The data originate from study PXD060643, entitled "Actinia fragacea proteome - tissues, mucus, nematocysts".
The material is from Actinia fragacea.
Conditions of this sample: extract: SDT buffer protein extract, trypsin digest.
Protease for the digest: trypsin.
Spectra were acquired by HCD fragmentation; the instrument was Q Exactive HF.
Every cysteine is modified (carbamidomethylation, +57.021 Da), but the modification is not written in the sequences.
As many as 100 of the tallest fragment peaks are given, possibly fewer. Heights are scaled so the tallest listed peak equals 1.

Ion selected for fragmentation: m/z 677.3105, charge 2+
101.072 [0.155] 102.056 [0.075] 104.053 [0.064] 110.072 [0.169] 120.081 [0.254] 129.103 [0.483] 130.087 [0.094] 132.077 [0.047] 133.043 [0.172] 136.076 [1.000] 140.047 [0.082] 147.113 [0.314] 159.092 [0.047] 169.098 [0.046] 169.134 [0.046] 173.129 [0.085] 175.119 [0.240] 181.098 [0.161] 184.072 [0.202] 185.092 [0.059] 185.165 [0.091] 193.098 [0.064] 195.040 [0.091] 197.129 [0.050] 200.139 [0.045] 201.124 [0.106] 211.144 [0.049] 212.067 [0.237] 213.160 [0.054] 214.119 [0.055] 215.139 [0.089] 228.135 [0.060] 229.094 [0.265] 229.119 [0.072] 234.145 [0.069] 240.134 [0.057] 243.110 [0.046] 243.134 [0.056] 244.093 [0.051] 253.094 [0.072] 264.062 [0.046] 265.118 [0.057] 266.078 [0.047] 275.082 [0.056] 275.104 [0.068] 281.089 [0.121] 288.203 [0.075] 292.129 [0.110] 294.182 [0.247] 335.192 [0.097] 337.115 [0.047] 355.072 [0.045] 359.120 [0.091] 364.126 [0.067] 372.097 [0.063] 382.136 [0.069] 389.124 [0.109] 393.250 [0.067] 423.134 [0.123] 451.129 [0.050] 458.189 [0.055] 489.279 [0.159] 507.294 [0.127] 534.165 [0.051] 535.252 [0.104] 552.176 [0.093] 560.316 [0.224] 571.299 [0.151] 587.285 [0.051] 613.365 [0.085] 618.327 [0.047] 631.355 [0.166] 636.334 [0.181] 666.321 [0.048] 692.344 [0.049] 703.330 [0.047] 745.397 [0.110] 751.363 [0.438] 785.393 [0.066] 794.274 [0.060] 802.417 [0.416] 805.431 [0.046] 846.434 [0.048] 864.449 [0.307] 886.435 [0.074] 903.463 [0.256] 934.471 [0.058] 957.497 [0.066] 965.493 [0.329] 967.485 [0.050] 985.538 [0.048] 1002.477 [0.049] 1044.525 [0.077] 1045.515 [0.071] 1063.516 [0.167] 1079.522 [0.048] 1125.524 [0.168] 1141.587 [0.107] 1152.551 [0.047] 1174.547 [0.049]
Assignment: NNCTIDENVFK - 0.99
Modified residues: only the fixed ones | Molecular formula: C56H88N16O21S | Precursor mass error: +2.5 ppm | From protein: Bifunctional purine biosynthesis protein ATIC (LOC116304669, A0A6P8ITK9) | Order taken from the database: none
What each peak is:
129.103,y1-H2O
751.363,y6
965.493,y8
147.113,y1
864.449,y7
229.094,b2
120.081,imm. F
294.182,y2
212.067,b2-NH3
636.334,y5
133.043,imm. C(cam)
1125.524,y9
489.279,y4-H2O
507.294,y4
389.124,b3
130.087,y1-NH3
359.120,DEN internal
102.056,imm. E
393.250,y3
372.097,b3-NH3
458.189,DENV internal
846.434,y7-H2O
618.327,y5-H2O
Further peaks fit a co-eluting peptide: YQEELEDITSK [z=2] - y2 234.145, b2 292.129, y3 335.192, y6 692.344, y7 805.431, y8 934.471, y9 1063.516